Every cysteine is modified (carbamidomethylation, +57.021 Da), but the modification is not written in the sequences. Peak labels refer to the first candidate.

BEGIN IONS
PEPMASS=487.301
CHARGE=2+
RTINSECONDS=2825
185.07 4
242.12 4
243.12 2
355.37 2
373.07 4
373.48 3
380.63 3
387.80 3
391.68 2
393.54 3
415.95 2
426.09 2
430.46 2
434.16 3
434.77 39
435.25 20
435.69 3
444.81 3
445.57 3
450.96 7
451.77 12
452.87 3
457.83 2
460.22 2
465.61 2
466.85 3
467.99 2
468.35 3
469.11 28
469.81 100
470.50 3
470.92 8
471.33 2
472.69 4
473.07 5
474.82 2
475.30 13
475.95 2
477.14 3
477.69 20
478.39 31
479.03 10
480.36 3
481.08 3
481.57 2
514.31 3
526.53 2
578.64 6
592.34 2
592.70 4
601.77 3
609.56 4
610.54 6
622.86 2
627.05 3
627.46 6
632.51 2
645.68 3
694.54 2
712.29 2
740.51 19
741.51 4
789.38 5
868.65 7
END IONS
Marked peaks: b5 = 514.31, b6 = 627.46, b7 = 740.51, b8 = 868.65, b8++ = 434.77, prec-H2O++ = 478.39, b7 isotope = 741.51
Rank 1: LASELLLKS
Conf.: 99%
PTMs: none
Calculated monoisotopic mass: 972.5855 Da
Neutral mass: 972.587 Da
Stretches of unproven order: L1-L5

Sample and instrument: Sample origin: Arabidopsis thaliana. The study searches for proteins interacting with ARGONAUTE 1 (AGO1) in Arabidopsis seedlings grown under copper deficiency or copper sufficiency. Twin-Strep-tagged AGO1 complexes from independent transgenic lines were affinity purified and identified by tandem MS, with a TST-GFP line as a control for nonspecific binding. Conditions of this sample: strain: Col-0; material: seedlings; time: 12 days growth; extract: Strep-Tactin affinity purification of TST-AGO1 complexes. The digest was prepared with trypsin. Instrument = Orbitrap Fusion; fragmentation = CID. Fragment tolerance: 0.5 m/z.